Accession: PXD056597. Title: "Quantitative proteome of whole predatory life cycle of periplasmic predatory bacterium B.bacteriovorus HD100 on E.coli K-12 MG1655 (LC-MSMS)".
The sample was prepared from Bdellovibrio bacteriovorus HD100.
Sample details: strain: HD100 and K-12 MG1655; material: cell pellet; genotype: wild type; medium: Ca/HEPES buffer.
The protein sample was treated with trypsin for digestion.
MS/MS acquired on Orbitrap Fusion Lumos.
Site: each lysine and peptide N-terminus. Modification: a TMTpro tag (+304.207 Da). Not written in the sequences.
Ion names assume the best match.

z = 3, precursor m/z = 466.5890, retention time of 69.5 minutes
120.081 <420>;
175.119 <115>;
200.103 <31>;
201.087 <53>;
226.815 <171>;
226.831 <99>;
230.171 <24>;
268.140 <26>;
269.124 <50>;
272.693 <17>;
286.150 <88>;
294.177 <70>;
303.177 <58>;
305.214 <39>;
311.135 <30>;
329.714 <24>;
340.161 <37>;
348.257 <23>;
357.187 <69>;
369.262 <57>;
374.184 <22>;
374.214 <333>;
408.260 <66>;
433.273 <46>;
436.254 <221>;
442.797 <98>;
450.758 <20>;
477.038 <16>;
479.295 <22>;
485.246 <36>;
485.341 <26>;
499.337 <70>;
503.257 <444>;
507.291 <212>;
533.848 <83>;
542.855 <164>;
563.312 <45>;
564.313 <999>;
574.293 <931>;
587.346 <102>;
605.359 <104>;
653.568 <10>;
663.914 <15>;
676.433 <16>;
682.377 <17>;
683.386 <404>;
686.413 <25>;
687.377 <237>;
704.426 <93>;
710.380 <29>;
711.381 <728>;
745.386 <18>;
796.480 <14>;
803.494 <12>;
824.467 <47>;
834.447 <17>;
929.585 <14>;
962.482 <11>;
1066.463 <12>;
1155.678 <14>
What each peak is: y1+ +R (175.119), y2+ +Q (303.177), y3+ +A (374.214), y4+ +E (503.257), y5+ +A (574.293), y6+ +L (687.377), y7+ +F (834.447), b1+ +M (436.254), b2+ +A (507.291), b3+ +G (564.313), b4+ +F (711.381), b5+ +L (824.467), y2-NH3+ (286.150), y3-NH3+ (357.187), y4-H2O+ (485.246), a1+ (408.260), a2+ (479.295), a4+ (683.386), AQ internal (200.103), AE internal (201.087), immonium F (120.081), tag ion (305.214)
First choice: MAGFLAEAQR, confident
Monoisotopic mass: 1396.7458 Da
Mass error: -0.4 ppm
Explained intensity: 76%
Protein match: Adenylosuccinate lyase (purB, Q6MLQ8)
Organism: Bdellovibrio bacteriovorus
Neutral mass: 1396.745 Da
Order taken from the database: none